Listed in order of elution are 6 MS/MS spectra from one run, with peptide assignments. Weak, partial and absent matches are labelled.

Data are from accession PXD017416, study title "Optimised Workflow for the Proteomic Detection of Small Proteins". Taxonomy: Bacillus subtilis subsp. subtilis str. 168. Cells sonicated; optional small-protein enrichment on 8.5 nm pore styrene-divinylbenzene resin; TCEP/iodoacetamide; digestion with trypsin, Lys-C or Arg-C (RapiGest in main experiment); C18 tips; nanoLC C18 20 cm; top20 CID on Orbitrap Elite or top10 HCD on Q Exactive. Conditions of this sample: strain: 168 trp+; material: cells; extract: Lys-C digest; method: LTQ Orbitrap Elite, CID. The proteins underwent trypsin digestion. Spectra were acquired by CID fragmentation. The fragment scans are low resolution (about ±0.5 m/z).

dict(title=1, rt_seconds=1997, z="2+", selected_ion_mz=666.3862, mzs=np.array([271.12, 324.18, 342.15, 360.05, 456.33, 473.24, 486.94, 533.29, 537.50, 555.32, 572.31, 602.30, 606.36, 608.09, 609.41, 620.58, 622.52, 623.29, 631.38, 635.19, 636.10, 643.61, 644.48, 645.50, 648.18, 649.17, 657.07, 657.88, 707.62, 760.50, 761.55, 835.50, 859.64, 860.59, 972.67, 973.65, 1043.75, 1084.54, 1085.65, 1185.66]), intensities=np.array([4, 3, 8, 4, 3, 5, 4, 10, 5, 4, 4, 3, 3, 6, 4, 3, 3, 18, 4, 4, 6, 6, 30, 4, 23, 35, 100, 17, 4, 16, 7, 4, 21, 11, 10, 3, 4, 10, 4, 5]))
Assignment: [Carbamidomethyl]-GSSAIVVGRSITK
Confidence in the match: moderate
Neutral mass: 1330.758 Da
Peaks accounted for: 657.07 [precursor-H2O++] | 859.64 [y8] | 760.50 [y7] | 860.59 [y8 13C] | 1084.54 [b11] | 972.67 [y9] | 342.15 [b4-H2O] | 761.55 [y7 13C] | 473.24 [b5] | 1185.66 [b12] | 609.41 [y12++] | 572.31 [b6] | 360.05 [b4] | 555.32 [b6-NH3] | 486.94 [y9++] | 271.12 [b3-H2O] | 1085.65 [b11 13C] | 1043.75 [y10] | 973.65 [y9 13C]

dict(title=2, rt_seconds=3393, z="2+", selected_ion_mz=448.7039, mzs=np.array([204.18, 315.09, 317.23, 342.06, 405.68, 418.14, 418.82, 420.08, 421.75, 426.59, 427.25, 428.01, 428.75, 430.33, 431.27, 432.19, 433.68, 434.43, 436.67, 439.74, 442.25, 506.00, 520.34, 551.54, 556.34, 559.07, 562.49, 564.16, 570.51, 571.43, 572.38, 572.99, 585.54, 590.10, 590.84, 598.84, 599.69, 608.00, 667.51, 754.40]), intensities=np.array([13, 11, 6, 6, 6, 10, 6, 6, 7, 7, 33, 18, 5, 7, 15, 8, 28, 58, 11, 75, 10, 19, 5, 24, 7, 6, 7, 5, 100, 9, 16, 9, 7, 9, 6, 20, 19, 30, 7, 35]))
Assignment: [Carbamyl]-VSFEDEK
Confidence in the match: moderate
Neutral mass: 895.393 Da
Peaks accounted for: 439.74 [precursor-H2O++] | 754.40 [y6] | 667.51 [y5] | 520.34 [y4]

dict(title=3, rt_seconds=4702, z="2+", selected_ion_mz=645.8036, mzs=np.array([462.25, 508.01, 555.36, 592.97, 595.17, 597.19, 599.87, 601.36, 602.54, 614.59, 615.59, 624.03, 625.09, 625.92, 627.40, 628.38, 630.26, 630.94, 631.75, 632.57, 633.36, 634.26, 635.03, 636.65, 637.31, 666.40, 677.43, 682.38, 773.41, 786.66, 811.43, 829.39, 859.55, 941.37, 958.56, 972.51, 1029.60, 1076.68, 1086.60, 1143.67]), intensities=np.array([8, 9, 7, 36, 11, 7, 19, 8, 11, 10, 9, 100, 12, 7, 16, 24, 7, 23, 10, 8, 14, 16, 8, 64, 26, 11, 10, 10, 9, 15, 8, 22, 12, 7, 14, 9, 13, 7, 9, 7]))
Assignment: [Carbamidomethyl]-FGAEYAYGDIK
Confidence in the match: moderate
Neutral mass: 1289.593 Da
Peaks accounted for: 636.65 [precursor-H2O++] | 829.39 [y7] | 958.56 [y8] | 1029.60 [y9] | 859.55 [b7] | 666.40 [y6] | 595.17 [y5] | 1086.60 [y10] | 462.25 [b4] | 811.43 [y7-H2O] | 941.37 [y8-NH3] | 597.19 [a5]

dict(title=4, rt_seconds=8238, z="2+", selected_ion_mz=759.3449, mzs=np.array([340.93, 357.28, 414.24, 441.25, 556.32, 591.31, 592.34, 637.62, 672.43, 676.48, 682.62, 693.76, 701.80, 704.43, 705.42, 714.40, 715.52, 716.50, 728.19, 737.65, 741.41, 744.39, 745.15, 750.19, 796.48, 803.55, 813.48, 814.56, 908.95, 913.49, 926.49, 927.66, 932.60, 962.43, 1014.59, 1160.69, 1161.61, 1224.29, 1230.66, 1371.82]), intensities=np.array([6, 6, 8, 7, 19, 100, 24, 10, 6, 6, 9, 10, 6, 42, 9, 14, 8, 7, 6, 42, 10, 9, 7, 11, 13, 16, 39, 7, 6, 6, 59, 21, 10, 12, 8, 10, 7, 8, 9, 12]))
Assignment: [Carbamyl]-MISETEEVDFFK
Confidence in the match: very low
Neutral mass: 1516.675 Da
Peaks accounted for: 556.32 [y4] | 962.43 [b8] | 1371.82 [b11] | 750.19 [precursor-H2O++] | 1230.66 [y10] | 1014.59 [y8] | 441.25 [y3] | 913.49 [y7] | 672.43 [y11++] | 357.28 [b3-H2O]

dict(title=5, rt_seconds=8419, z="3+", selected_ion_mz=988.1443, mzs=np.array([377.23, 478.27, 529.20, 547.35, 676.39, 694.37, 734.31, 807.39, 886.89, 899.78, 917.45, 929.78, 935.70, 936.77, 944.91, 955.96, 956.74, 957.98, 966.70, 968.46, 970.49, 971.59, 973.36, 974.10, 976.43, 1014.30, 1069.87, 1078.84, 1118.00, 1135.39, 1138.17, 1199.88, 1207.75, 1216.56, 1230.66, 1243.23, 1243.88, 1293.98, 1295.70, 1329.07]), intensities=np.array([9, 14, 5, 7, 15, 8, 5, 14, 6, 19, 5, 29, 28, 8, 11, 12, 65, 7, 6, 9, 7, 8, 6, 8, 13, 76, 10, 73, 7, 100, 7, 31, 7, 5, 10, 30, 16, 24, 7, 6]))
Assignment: [Carbamyl]-DFATSELEDNPAYQYAVVRNVLYNK
Confidence in the match: low
Neutral mass: 2961.411 Da
Peaks accounted for: 1135.39 [y19++] | 1014.30 [y17++] | 1078.84 [y18++] | 956.74 [y16++] | 1199.88 [y20++] | 1243.23 [y21++] | 929.78 [b16++ or y24-H2O+++] | 935.70 [y24+++] | 1293.98 [y22++] | 899.78 [y15++] | 676.39 [b6-H2O or y17+++] | 807.39 [b7] | 478.27 [b4] | 377.23 [b3] | 694.37 [b6] | 547.35 [b5-H2O] | 970.49 [b17-H2O++] | 734.31 [y12++]

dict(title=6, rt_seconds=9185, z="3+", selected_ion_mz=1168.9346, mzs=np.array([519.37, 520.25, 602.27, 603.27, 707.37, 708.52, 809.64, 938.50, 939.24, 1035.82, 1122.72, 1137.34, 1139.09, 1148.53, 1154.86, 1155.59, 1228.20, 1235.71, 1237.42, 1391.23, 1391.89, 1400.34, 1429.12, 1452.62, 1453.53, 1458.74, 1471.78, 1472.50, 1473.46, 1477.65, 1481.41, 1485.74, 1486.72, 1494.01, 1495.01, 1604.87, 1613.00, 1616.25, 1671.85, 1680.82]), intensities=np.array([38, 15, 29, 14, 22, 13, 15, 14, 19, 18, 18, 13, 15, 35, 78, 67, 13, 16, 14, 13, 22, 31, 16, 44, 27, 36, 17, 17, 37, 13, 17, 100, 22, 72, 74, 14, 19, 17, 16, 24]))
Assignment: [Carbamyl]-VRGMDIVIVTTANTDEEARELLTQVGMPFQK
Confidence in the match: very low
Neutral mass: 3503.782 Da
Peaks accounted for: 1494.01 [b27++] | 1452.62 [y26++] | 519.37 [y4] | 1148.53 [y10] | 602.27 [b5] | 707.37 [y6] | 1122.72 [b20++] | 1616.25 [b29++] | 1235.71 [b22++] | 809.64 [y14++] | 1139.09 [y20++] | 520.25 [y4 13C] | 603.27 [b5 13C] | 938.50 [y16++] | 708.52 [y6 13C]